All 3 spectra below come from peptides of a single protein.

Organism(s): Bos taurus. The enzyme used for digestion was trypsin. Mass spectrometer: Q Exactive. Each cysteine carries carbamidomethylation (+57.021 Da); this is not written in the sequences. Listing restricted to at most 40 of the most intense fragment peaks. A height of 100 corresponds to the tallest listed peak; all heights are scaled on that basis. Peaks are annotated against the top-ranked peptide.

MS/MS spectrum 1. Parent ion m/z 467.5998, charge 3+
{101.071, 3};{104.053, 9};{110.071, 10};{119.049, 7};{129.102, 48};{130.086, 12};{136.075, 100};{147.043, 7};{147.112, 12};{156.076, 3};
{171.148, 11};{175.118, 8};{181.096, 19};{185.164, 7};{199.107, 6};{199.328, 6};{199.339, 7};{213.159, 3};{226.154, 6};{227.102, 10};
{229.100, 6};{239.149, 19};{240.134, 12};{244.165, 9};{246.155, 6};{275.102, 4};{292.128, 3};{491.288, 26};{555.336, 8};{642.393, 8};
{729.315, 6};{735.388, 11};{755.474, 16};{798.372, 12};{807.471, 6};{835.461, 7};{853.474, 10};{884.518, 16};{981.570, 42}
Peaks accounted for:
imm Y: 136.075
y1-H2O: 129.102
y8: 981.570
y8 2+: 491.288
y6: 755.474
y7: 884.518
y1: 147.112
y1-NH3: 130.086
internal PE: 227.102
y9 2+: 555.336
y5: 642.393
internal PE-CO: 199.107
internal KP: 226.154
b2-NH3: 275.102
b2: 292.128
imm Q: 101.071
Peptide candidates:
#1 YQKPELERPIK	very high, 98%

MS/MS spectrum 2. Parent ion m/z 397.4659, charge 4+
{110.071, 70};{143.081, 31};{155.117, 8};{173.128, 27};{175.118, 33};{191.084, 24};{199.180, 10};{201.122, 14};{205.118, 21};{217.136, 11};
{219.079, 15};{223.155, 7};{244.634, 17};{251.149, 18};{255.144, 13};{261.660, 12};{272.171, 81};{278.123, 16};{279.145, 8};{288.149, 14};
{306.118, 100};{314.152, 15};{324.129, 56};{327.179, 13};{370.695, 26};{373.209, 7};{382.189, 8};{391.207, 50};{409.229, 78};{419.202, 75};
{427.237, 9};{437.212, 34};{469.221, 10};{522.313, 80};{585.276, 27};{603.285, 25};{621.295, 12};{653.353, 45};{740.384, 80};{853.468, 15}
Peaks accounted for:
b3-H2O: 306.118
y2: 272.171
y4: 522.313
y6: 740.384
y3: 409.229
b4-H2O: 419.202
imm H: 110.071
b3: 324.129
y5: 653.353
b4: 437.212
y1: 175.118
internal SI-CO: 173.128
y6 2+: 370.695
b6-H2O: 603.285
internal SM-CO: 191.084
y3 2+: 205.118
internal HL: 251.149
y7: 853.468
internal SM: 219.079
internal SI: 201.122
y5 2+: 327.179
y2-NH3: 255.144
y4 2+: 261.660
b6: 621.295
internal SMIH: 469.221
y7 2+: 427.237
internal MIH: 382.189
internal HL-CO: 223.155
Peptide candidates:
#1 EGHLPSILSMIHPR	very high, 99%

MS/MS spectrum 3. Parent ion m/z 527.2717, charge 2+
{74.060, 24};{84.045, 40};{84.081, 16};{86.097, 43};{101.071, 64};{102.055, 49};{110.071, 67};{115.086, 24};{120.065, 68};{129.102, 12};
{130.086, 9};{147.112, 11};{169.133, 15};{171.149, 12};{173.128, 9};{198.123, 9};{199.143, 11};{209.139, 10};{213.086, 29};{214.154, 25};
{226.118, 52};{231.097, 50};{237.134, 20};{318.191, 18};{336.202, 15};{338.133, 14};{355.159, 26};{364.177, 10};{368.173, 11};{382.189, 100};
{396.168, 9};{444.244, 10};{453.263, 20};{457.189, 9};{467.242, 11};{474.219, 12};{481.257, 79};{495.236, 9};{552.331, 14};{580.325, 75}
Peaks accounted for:
b3: 382.189
b4: 481.257
b5: 580.325
y1: 120.065
imm H: 110.071
imm Q: 101.071
internal PQ: 226.118
y2-H2O: 231.097
y1-H2O: 102.055
imm L/I: 86.097
imm E-H2O: 84.045
internal PQE: 355.159
imm T: 74.060
a4: 453.263
internal HV: 237.134
internal HVV: 336.202
a5: 552.331
y4: 474.219
internal VV-CO: 171.149
internal MHV: 368.173
internal VV: 199.143
internal MHVV: 467.242
internal HV-CO: 209.139
b3-H2O: 364.177
y4-NH3: 457.189
internal PQ-CO: 198.123
Peptide candidates:
#1 LMHVVPQET	very high, 98%

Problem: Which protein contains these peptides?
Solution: Blood-brain barrier large neutral amino acid transporter (SLC7A5, Q9TU26).

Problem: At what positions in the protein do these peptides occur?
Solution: EGHLPSILSMIHPR (354-367), YQKPELERPIK (418-428), LMHVVPQET (497-505).

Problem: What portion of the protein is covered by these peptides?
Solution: 7% of the sequence (34 out of 505 residues).